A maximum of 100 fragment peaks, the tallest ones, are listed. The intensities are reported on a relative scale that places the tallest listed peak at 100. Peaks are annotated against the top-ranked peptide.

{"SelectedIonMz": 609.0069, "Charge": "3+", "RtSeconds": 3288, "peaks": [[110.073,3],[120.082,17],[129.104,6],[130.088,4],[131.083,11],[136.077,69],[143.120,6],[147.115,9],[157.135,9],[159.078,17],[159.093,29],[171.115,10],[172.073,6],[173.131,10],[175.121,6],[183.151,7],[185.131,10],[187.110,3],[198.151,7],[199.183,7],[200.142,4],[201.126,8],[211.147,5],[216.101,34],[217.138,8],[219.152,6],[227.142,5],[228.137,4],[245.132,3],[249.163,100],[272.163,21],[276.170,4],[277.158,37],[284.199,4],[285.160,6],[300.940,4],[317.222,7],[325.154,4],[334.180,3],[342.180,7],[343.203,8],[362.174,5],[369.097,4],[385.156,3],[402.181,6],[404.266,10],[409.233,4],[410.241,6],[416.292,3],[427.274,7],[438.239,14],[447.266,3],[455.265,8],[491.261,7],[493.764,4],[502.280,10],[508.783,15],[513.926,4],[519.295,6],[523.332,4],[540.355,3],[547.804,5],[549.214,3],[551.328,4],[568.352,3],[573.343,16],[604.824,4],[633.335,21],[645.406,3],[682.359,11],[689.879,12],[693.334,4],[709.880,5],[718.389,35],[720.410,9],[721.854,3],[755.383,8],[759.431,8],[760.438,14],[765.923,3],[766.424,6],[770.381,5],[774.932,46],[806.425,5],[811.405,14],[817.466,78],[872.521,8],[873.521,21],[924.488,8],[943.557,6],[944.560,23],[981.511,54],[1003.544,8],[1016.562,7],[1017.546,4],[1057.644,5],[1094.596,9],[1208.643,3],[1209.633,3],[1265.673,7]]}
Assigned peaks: 175.12: y1 +R; 276.17: y2 +T; 404.27: y3 +K; 519.30: y4 +D; 682.36: y5 +Y; 811.41: y6 +E; 924.49: y7 +L; 981.51: y8 +G; 491.26: y8^2; 1094.60: y9 +I; 547.80: y9^2; 1208.64: y10 +N; 604.82: y10^2; 1265.67: y11 +G; 633.34: y11^2; 689.88: y12^2 +L; 718.39: y13^2 +G; 774.93: y14^2 +I; 277.16: b2 +YI; 447.27: b4 +IG; 709.88: y13-17^2; 765.92: y14-18^2; 766.42: b14-18^2; 249.16: a2; 143.12: int IG-28; 171.12: int IG; 172.07: int GN; 200.14: int NI-28; 228.14: int NI; 284.20: int IIG; 285.16: int LGN; 342.18: int GLGN; 136.08: Y immonium
First choice: YIIGLGNIGLEYDKTR
Certainty: near certain, 99%
Mods: none
Chemical formula: C83H133N21O25
Calculated mass: 1823.9781 Da
Explained intensity: 47%
Bond coverage: 14 of 15
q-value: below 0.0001
Stretches of unproven order: Y1-I2
Further peaks fit a co-eluting peptide: SALALDDIVAVK, charge 2, m/z 607.86; its peaks: 147.12: y1; 159.08: b2; 272.16: b3; 317.22: y3; 343.20: b4; 416.29: y4; 759.43: y7; 872.52: y8; 943.56: y9

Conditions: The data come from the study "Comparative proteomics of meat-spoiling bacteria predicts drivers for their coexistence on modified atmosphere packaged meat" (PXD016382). Recorded for this sample: material: bacterial cells; medium: meat simulation medium; time: exponential growth phase. The proteins underwent trypsin digestion. Fragmentation was carried out by HCD, with Q Exactive HF-X as the instrument.